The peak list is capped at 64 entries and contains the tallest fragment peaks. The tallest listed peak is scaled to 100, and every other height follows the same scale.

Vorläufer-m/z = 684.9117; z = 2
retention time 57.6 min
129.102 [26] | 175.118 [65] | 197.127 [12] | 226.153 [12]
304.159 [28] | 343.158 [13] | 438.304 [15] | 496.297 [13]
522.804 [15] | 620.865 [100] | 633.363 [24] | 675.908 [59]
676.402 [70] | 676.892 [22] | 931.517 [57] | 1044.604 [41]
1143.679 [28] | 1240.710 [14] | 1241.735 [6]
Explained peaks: 175.118 [y1], 197.127 [internal PV], 226.153 [b2], 438.304 [b4], 496.297 [y4], 522.804 [y9++], 620.865 [y11++], 633.363 [y5], 675.908 [parent-H2O++], 676.402 [parent-NH3++], 931.517 [y8], 1044.604 [y9], 1143.679 [y10], 1240.710 [y11]
Interpretation: KPVLGQLHHLAR
Certainty: high
Mods: none | Calculated monoisotopic mass: 1367.8150 Da | Precursor error: -4.5 ppm | Intensity explained: 85% | Cleavages seen: 7 of 11 | Protein match: SPOR domain-containing protein (PP_5077, Q88CV3) | Position in protein: 36-47 | Organism: Pseudomonas putida | Observed mass: 1367.809 Da

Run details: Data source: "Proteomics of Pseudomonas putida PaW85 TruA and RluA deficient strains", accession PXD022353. The sample was obtained from Pseudomonas putida KT2440. Sample details: strain: PaW85 (KT2440 isogenic); material: whole cells; genotype: rluA deletion; medium: M9 glucose + casamino acids; time: mid-log phase. The peptides result from digestion with trypsin. The peptides were measured on LTQ Orbitrap XL.